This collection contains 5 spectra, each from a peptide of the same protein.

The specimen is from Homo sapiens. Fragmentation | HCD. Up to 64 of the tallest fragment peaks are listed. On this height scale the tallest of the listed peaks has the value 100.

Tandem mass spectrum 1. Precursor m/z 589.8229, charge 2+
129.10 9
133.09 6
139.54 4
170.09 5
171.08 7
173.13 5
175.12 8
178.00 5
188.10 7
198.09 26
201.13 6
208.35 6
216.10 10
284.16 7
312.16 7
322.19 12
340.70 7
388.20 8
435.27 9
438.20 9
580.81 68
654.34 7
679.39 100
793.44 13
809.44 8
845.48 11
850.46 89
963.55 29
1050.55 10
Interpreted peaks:
* 173.13 = SI-CO internal
* 175.12 = y1
* 188.10 = a2
* 198.09 = b2-H2O
* 201.13 = SI internal
* 216.10 = b2
* 312.16 = b3-NH3
* 322.19 = y2
* 435.27 = y3
* 580.81 = parent-H2O 2+
* 679.39 = y5
* 793.44 = y6
* 850.46 = y7
* 963.55 = y8
Interpretation: QSIGNPFIFR (secure)

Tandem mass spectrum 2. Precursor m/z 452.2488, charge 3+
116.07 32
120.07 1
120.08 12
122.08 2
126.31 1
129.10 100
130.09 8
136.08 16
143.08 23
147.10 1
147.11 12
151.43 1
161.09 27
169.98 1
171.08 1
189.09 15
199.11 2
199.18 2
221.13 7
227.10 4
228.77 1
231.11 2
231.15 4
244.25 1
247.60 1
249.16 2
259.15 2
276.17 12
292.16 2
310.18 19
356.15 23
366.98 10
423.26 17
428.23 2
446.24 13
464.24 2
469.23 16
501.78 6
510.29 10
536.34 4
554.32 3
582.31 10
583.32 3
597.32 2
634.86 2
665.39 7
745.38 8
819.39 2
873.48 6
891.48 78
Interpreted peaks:
* 120.08 = F immonium
* 129.10 = y1-H2O
* 130.09 = y1-NH3
* 136.08 = Y immonium
* 147.11 = y1
* 161.09 = a2
* 171.08 = b2-H2O
* 189.09 = b2
* 199.11 = PE-CO internal
* 227.10 = PE internal
* 276.17 = FK internal
* 292.16 = y2-H2O
* 310.18 = y2
* 356.15 = PEE internal
* 423.26 = y3
* 446.24 = y7 2+
* 464.24 = b4
* 469.23 = PEEI internal
* 501.78 = y8-NH3 2+
* 510.29 = y8 2+
* 536.34 = y4
* 582.31 = PEEIL internal
* 665.39 = y5
* 745.38 = PEEILY internal
* 819.39 = b7
* 873.48 = y7-H2O
* 891.48 = y7
Interpretation: STFKPEEILYK (secure)

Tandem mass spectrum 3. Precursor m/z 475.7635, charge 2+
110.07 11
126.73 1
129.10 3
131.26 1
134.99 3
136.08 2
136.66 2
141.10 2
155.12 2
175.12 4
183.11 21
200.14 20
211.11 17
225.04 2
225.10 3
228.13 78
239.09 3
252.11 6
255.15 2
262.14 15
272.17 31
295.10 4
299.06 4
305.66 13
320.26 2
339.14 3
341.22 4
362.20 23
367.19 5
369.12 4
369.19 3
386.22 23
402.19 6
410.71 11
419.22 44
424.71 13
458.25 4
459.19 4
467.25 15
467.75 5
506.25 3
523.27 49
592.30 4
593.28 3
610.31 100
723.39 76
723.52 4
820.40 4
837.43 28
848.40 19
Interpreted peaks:
* 110.07 = H immonium
* 175.12 = y1
* 200.14 = a2
* 211.11 = b2-NH3
* 225.10 = SH internal
* 228.13 = b2
* 252.11 = HN internal
* 255.15 = y2-NH3
* 262.14 = y4 2+
* 272.17 = y2
* 305.66 = y5 2+
* 339.14 = SHN internal
* 341.22 = b3
* 362.20 = y6 2+
* 369.19 = y3-NH3
* 386.22 = y3
* 410.71 = y7-NH3 2+
* 419.22 = y7 2+
* 467.25 = parent-NH3 2+
* 506.25 = y4-NH3
* 523.27 = y4
* 592.30 = y5-H2O
* 593.28 = y5-NH3
* 610.31 = y5
* 723.39 = y6
* 820.40 = y7-NH3
* 837.43 = y7
Interpretation: LNLSHNPR (secure)

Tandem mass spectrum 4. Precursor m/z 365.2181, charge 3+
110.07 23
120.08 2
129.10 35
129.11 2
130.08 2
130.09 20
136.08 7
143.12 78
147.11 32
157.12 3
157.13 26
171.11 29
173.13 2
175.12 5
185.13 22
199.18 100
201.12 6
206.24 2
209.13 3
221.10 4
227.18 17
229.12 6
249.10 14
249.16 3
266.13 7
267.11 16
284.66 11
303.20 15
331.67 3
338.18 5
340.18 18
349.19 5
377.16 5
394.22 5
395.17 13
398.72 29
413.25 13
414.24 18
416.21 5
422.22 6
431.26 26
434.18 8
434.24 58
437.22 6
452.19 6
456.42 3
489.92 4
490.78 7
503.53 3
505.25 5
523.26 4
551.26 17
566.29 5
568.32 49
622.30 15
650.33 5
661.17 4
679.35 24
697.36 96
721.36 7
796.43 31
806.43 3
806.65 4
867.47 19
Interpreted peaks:
* 110.07 = H immonium
* 129.10 = y1-H2O
* 130.09 = y1-NH3
* 143.12 = AV-CO internal
* 147.11 = y1
* 157.13 = LA-CO internal
* 171.11 = AV internal
* 185.13 = LA internal
* 199.18 = a2
* 201.12 = VE-CO internal
* 227.18 = b2
* 229.12 = VE internal
* 249.10 = EH-H2O internal
* 266.13 = HQ internal
* 267.11 = EH internal
* 284.66 = y5 2+
* 303.20 = y3
* 340.18 = y6-H2O 2+
* 349.19 = y6 2+
* 377.16 = EHQ-H2O internal
* 395.17 = EHQ internal
* 398.72 = y7 2+
* 413.25 = y4-H2O
* 414.24 = y4-NH3
* 422.22 = HQGV internal
* 431.26 = y4
* 434.24 = y8 2+
* 437.22 = AVEH internal
* 452.19 = EHQG internal
* 490.78 = y9 2+
* 568.32 = y5
* 679.35 = y6-H2O
* 697.36 = y6
* 796.43 = y7
* 867.47 = y8
Interpretation: LLAVEHQGVK (secure)

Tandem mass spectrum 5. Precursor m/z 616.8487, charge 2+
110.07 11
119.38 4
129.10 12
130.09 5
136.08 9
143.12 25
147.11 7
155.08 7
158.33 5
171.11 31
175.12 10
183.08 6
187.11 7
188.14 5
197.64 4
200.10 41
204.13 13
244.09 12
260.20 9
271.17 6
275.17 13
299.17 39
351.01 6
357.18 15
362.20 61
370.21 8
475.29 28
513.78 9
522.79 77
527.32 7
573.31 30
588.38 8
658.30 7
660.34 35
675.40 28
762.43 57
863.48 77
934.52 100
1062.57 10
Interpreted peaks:
* 129.10 = y1-H2O
* 130.09 = y1-NH3
* 143.12 = a2
* 147.11 = y1
* 171.11 = b2
* 187.11 = y2-NH3
* 200.10 = AQ internal
* 204.13 = y2
* 271.17 = a3
* 275.17 = y3
* 299.17 = b3
* 362.20 = y4
* 370.21 = b4
* 475.29 = y5
* 522.79 = y11-H2O 2+
* 588.38 = y6
* 675.40 = y7
* 762.43 = y8
* 863.48 = y9
* 934.52 = y10
* 1062.57 = y11
Interpretation: VAQATSSLISAGK (secure)

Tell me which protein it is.
SET domain-containing protein 9 (SETD9, Q8NE22).

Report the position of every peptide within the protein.
LNLSHNPR (26-33), LLAVEHQGVK (89-98), STFKPEEILYK (108-118), VAQATSSLISAGK (124-136), QSIGNPFIFR (168-177).

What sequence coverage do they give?
Sequence coverage: 52/299 residues, 17%.